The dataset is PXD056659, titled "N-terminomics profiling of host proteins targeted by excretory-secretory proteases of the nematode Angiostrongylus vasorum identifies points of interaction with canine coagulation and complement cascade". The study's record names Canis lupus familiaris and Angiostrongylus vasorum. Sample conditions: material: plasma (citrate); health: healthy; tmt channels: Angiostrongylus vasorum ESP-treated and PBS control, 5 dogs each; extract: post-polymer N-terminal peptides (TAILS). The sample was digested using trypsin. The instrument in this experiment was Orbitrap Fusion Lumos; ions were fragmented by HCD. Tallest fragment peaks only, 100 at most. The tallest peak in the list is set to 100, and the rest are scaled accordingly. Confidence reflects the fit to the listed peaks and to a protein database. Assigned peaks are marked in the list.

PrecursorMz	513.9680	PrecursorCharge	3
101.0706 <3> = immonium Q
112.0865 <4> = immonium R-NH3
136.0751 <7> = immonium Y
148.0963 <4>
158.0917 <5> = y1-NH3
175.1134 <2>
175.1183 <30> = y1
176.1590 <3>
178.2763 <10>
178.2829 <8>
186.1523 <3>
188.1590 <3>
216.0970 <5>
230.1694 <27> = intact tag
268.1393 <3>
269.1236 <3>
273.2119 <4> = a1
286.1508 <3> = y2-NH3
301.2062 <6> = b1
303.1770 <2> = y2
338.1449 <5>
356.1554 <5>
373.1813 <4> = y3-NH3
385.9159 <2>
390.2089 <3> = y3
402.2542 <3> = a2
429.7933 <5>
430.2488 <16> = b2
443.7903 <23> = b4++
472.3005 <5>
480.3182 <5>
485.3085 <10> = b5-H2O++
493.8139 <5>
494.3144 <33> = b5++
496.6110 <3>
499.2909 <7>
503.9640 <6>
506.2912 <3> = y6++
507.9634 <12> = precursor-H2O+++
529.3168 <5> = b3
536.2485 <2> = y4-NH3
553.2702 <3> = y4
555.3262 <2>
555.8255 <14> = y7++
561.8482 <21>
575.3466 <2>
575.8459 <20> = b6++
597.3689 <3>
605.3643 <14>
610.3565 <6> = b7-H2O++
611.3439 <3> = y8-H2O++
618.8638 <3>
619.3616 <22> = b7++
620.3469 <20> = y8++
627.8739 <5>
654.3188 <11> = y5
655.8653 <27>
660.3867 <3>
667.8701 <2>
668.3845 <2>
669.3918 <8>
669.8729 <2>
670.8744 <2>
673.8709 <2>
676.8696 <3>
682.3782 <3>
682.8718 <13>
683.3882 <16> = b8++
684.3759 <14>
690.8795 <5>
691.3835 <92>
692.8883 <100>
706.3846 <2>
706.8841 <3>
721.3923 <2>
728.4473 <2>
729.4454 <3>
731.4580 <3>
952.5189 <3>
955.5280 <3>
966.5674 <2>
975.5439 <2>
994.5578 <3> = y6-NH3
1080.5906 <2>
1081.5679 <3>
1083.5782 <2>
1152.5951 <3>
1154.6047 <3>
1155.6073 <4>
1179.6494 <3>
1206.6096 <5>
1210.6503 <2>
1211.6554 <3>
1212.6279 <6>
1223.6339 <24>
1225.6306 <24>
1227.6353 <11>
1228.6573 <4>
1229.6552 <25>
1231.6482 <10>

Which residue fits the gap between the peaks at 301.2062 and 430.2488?
Here the gap is 129.0426, a match for glutamate (E) with its residue mass of 129.0426.

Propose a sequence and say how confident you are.
[TMT6plex]-AEVK[TMT6plex]TYSQR, secure, 99%

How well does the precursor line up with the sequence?
Taking 513.9680 as the calculated m/z, the error equals 0.0 ppm.